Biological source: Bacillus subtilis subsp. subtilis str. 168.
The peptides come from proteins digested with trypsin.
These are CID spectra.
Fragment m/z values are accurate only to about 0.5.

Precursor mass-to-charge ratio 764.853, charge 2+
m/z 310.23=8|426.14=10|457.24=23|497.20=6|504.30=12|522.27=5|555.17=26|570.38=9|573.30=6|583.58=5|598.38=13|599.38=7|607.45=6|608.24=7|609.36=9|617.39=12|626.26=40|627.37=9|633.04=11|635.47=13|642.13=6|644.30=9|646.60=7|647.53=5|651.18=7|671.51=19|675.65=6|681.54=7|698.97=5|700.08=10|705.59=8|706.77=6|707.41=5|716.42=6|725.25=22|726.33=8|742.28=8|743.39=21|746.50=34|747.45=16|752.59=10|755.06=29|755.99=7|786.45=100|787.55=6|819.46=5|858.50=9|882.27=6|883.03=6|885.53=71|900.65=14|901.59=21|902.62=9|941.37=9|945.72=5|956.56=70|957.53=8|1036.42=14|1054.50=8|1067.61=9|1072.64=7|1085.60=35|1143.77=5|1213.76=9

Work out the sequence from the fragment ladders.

The uncharged mass of the precursor at m/z 764.853 (2+) is 1527.691 Da.

y ions read from the C-terminal end; the starting point is water plus a proton (19.018):
y2 310.23: +291.21 = a gap that may be C(+57.02) + M, or K/Q + Y (this step gives no order)
y3 457.24: +147.01 = F
y4 570.38: +113.14 = L/I
y5 671.51: +101.13 = T
y6 786.45: +114.94 = D
y7 885.53: +99.08 = V
y8 956.56: +71.03 = A
y9 1085.60: +129.04 = E
y10 1213.76: +128.16 = K/Q
Subtracting the last y ion from MH+: 314.94 = a gap that may be E + W (this step gives no order)

b ladder as read from the N-terminus, with a proton (1.007) as the base:
b(n) 573.30: +572.29 = a gap that this step does not resolve
b(n) 644.30: +71.00 = A
b(n) 743.39: +99.09 = V
b(n) 858.50: +115.11 = D
b(n) 1072.64: +214.14 = a gap that may be D + V, or L/I + T (this step gives no order)
Whole peptide (MH+, less water) minus the last b ion: 438.05 = a gap that this step does not resolve

From these steps alone: [314.94 Da](K/Q)EAVDTLF[291.21 Da]. Leu and Ile weigh the same, so both are written L.

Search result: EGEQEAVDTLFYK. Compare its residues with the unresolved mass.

The gap of 314.94 is EGE, calculated 315.107.
The gap of 291.21 is YK, calculated 291.158.
Peptide mass: 1527.709 Da (calculated).

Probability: 0.90
Labelled peaks:
786.45,y6
885.53,y7
956.56,y8
626.26,b6-H2O
1085.60,y9
555.17,b5-H2O
457.24,y3
743.39,b7
671.51,y5
598.38,y10-H2O++
426.14,b4-H2O
941.37,b9-H2O
1067.61,y9-H2O
570.38,y4
627.37,b6-H2O isotope
1213.76,y10
644.30,b6
858.50,b8
1054.50,b10-H2O
310.23,y2
957.53,y8 isotope
1072.64,b10
573.30,b5
787.55,y6 isotope
607.45,y10++